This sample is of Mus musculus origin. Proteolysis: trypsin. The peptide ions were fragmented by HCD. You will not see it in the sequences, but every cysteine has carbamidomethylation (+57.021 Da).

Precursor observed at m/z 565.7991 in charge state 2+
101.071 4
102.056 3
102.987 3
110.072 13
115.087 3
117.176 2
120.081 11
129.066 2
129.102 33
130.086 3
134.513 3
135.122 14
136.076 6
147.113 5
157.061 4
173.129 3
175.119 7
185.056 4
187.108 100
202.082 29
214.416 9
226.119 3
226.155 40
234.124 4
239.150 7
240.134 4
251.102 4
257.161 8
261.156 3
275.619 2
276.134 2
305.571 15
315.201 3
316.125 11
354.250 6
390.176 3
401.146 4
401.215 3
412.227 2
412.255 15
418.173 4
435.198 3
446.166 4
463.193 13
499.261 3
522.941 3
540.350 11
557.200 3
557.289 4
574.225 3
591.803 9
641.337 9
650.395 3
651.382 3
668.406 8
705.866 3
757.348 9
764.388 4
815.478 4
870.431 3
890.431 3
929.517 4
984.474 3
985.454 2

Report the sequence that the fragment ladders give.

Since the precursor at m/z 565.7991 has charge 2+, its neutral mass is 1129.584 Da.

Starting from water plus a proton (19.018), the y series reads from the C-terminus:
y2 187.108: +168.090 = a mass that would fit A + P
y3 315.201: +128.093 = K
y4 412.255: +97.054 = P
y5 540.350: +128.095 = K
y6 668.406: +128.056 = Q
y7 815.478: +147.072 = F
y8 929.517: +114.039 = N
Remaining mass between the last y ion and MH+: 201.07 = a mass that would fit N + S

b ions read from the N-terminal end; the starting point is a proton (1.007):
b2 202.082: +201.075 = a mass that would fit N + S
b3 316.125: +114.043 = N
b4 463.193: +147.068 = F

Putting the steps together: (201.075 Da)NFQKPK(168.090 Da). This is not a full sequence.

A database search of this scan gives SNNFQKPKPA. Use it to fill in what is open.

201.075 = SN (calculated 201.075)
168.090 = PA (calculated 168.090)
Total: 1129.588 Da calculated, 1129.584 Da from the precursor.

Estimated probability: 99%
Assignments:
| m/z | ion |
|---|---|
| 101.071 | immonium Q |
| 120.081 | immonium F |
| 185.056 | b2-NH3 |
| 187.108 | y2 |
| 202.082 | b2 |
| 226.155 | int KP |
| 257.161 | int QK |
| 276.134 | int FQ |
| 315.201 | y3 |
| 316.125 | b3 |
| 354.250 | int KPK |
| 390.176 | int NFQ |
| 412.255 | y4 |
| 435.198 | a4 |
| 446.166 | b4-NH3 |
| 463.193 | b4 |
| 540.350 | y5 |
| 557.289 | precursor-NH3²⁺ |
| 574.225 | b5-NH3 |
| 651.382 | y6-NH3 |
| 668.406 | y6 |
| 815.478 | y7 |
| 929.517 | y8 |